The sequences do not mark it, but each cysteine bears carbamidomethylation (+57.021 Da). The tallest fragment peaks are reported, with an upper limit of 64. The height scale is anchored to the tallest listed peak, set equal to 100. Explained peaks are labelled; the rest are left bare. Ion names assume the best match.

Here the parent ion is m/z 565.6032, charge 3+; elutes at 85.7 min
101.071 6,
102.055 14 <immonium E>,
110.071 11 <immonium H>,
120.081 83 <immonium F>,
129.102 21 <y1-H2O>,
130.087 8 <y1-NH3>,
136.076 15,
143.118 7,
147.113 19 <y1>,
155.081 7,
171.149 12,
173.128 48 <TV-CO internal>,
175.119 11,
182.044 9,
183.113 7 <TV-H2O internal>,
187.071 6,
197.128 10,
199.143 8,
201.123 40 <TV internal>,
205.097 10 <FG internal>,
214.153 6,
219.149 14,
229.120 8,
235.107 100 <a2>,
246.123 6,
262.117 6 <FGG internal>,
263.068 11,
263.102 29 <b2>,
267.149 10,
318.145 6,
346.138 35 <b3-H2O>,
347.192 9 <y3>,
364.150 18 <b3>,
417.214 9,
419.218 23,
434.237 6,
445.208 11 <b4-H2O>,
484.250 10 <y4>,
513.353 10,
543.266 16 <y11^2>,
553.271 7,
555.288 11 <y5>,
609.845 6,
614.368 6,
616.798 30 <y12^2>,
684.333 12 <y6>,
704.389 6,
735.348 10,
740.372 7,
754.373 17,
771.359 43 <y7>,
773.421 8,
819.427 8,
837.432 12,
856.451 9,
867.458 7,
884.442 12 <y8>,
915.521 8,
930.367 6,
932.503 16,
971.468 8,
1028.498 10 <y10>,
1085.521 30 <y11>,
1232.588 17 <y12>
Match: DFTVFGGSLSEAHAEK
Assignment confidence: confident
Elemental formula: C75H111N19O26 | Calculated monoisotopic mass: 1693.7948 Da | Matched intensity: 66% | Order taken from the database: D1-F2, G7-S8, A14-E15

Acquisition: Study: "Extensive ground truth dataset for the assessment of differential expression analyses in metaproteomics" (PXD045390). Enzyme used for proteolysis: trypsin. Which instrument and fragmentation? Orbitrap Exploris 480 and HCD.